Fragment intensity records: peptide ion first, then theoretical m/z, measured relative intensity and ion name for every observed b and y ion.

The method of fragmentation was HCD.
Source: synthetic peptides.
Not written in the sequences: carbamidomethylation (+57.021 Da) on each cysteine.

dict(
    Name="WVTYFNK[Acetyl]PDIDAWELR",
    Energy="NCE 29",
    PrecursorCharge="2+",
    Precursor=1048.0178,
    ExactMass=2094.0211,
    msms=[(175.119,50,"y1+"),(286.155,150,"b2+"),(288.203,80,"y2+"),(387.203,140,"b3+"),(417.246,60,"y3+"),(550.266,30,"b4+"),(603.325,50,"y4+"),(642.833,10,"y10++"),(674.362,170,"y5+"),(697.334,50,"b5+"),(789.389,80,"y6+"),(811.377,10,"b6+"),(902.473,130,"y7+"),(981.483,70,"b7+"),(1017.500,40,"y8+"),(1114.553,999,"y9+"),(1284.658,120,"y10+"),(1398.701,200,"y11+"),(1545.770,120,"y12+"),(1708.833,40,"y13+"),(1809.881,40,"y14+")]
)

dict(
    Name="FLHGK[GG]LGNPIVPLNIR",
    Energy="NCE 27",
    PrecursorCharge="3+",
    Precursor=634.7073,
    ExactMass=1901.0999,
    msms=[(175.119,20,"y1+"),(261.160,30,"b2+"),(306.695,110,"y5++"),(356.229,30,"y6++"),(398.219,60,"b3+"),(402.246,20,"y3+"),(434.245,10,"b7++"),(455.240,10,"b4+"),(461.298,150,"y8++"),(491.267,80,"b8++"),(515.330,20,"y4+"),(539.793,160,"b9++"),(596.335,240,"b10++"),(612.383,999,"y5+"),(645.870,120,"b11++"),(697.378,20,"b5+"),(711.451,609,"y6+"),(810.462,20,"b6+"),(821.481,30,"y14++"),(824.535,70,"y7+"),(867.484,30,"b7+"),(921.588,160,"y8+"),(981.526,200,"b8+"),(1092.652,10,"y10+"),(1191.663,100,"b10+"),(1290.732,20,"b11+")]
)

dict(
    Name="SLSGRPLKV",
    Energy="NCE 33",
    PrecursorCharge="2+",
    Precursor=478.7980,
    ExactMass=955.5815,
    msms=[(118.086,20,"y1+"),(201.123,170,"b2+"),(246.181,60,"y2+"),(288.155,20,"b3+"),(378.740,40,"y7++"),(420.259,10,"b8++"),(435.282,40,"y8++"),(456.318,20,"y4+"),(501.278,40,"b5+"),(669.441,100,"y6+"),(711.415,80,"b7+"),(756.473,999,"y7+"),(839.510,60,"b8+"),(869.557,20,"y8+")]
)

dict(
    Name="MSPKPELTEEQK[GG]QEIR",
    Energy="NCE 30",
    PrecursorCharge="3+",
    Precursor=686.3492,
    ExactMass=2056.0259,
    msms=[(175.119,270,"y1+"),(219.080,280,"b2+"),(288.203,330,"y2+"),(392.207,10,"b7++"),(394.225,130,"y5++"),(417.246,220,"y3+"),(458.254,70,"y6++"),(507.252,30,"b9++"),(522.775,50,"y7++"),(545.304,579,"y4+"),(571.774,30,"b10++"),(587.297,40,"y8++"),(637.820,50,"y9++"),(670.323,50,"b6+"),(694.362,50,"y10++"),(756.872,70,"b12++"),(783.407,110,"b7+"),(787.442,460,"y5+"),(807.410,999,"y12++"),(871.458,130,"y13++"),(884.455,90,"b8+"),(885.422,50,"b14++"),(915.501,280,"y6+"),(919.984,470,"y14++"),(941.964,30,"b15++"),(963.500,190,"y15++"),(1013.497,120,"b9+"),(1044.543,230,"y7+"),(1142.540,90,"b10+"),(1173.586,100,"y8+"),(1270.598,60,"b11+"),(1274.634,90,"y9+"),(1387.718,40,"y10+"),(1613.813,40,"y12+")]
)

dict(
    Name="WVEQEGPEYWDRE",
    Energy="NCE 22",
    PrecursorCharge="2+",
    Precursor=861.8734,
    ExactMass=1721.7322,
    msms=[(148.060,60,"y1+"),(286.155,549,"b2+"),(304.162,150,"y2+"),(415.198,230,"b3+"),(419.188,170,"y3+"),(526.228,70,"y8++"),(543.256,210,"b4+"),(605.268,370,"y4+"),(654.778,60,"y10++"),(672.299,430,"b5+"),(719.299,310,"y11++"),(729.320,150,"b6+"),(768.331,240,"y5+"),(788.347,90,"b12++"),(955.416,60,"b8+"),(994.427,370,"y7+"),(1051.448,999,"y8+"),(1118.479,90,"b9+"),(1180.491,420,"y9+"),(1304.558,60,"b10+"),(1308.549,310,"y10+"),(1437.592,480,"y11+")]
)